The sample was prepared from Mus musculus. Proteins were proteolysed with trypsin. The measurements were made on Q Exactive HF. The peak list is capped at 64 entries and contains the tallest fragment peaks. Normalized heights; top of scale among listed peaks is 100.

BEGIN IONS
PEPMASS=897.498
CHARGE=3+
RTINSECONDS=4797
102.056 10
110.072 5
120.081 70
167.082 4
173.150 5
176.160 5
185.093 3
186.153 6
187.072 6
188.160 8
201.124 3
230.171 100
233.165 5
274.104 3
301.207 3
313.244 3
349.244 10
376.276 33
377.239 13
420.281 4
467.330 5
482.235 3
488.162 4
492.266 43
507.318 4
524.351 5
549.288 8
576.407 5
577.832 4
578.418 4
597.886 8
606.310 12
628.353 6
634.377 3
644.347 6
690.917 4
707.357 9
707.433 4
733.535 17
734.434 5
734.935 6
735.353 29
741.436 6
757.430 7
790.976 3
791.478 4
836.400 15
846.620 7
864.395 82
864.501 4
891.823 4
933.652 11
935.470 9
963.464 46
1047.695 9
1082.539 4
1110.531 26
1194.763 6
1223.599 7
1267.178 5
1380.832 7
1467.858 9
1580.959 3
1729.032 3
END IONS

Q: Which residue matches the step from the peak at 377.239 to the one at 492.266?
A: A residue mass of 115.027, that of aspartate (D), matches the observed gap of 115.027.

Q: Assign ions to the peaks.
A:
376.276: y1
733.535: y2
846.620: y3
933.652: y4
467.330: y4++
1047.695: y5
524.351: y5++
1194.763: y6
597.886: y6++
1380.832: y8
690.917: y8++
1467.858: y9
734.434: y9++
790.976: y10++
377.239: b1
492.266: b2
549.288: b3
606.310: b4
735.353: b5
864.395: b6
963.464: b7
1110.531: b8
349.244: a1
707.357: a5
836.400: a6
935.470: a7
1082.539: a8
891.823: prec-NH3+++
187.072: int(GE)
201.124: int(LS)
274.104: int(SGE)
102.056: immonium E
120.081: immonium F
230.171: tag ion
734.935: y9++ iso1
791.478: y10++ iso1

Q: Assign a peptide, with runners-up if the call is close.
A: [TMT6plex]-FDGGEEVFLSGEFNSLK[TMT6plex]K[TMT6plex]
Probability: 0.99
Could also be: none